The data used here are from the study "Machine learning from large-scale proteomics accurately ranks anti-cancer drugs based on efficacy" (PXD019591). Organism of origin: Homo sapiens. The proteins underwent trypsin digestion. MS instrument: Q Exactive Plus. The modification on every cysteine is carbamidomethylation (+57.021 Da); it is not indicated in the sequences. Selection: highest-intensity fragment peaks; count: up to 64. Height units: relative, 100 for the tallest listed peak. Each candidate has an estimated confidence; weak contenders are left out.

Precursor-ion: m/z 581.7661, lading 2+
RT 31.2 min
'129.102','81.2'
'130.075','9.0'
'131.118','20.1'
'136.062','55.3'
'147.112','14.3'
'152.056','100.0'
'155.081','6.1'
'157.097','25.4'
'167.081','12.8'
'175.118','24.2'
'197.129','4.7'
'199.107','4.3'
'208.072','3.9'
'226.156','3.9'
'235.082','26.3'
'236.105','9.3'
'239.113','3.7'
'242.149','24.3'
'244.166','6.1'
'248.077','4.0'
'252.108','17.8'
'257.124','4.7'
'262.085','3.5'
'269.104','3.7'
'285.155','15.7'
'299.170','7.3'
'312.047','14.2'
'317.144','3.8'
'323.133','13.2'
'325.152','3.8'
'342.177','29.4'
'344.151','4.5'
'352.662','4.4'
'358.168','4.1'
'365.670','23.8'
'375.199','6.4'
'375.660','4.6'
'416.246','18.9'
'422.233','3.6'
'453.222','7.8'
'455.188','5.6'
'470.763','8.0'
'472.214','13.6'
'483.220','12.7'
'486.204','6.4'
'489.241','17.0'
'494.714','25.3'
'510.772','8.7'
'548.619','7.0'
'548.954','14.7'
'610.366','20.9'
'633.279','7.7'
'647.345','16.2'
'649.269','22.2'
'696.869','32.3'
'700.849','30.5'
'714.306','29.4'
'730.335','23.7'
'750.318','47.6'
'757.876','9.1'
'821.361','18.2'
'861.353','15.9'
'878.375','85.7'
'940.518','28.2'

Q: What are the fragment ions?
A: y1 = 147.112 | y3 = 375.199 | y4 = 489.241 | y5 = 649.269 | y6 = 750.318 | y6^2 = 375.660 | y7 = 821.361 | y8 = 878.375 | b1 = 157.097 | b2 = 285.155 | b3 = 342.177 | y3-NH3 = 358.168 | y4-NH3 = 472.214 | y8-NH3 = 861.353 | y9-H2O^2 = 494.714 | b3-NH3 = 325.152 | a1 = 129.102 | internal-QGA = 257.124

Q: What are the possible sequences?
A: [+43.0058]-LQGATCNNNK
P(correct): 90%
Runners-up: nothing close

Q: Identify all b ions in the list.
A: b1, b2 and b3.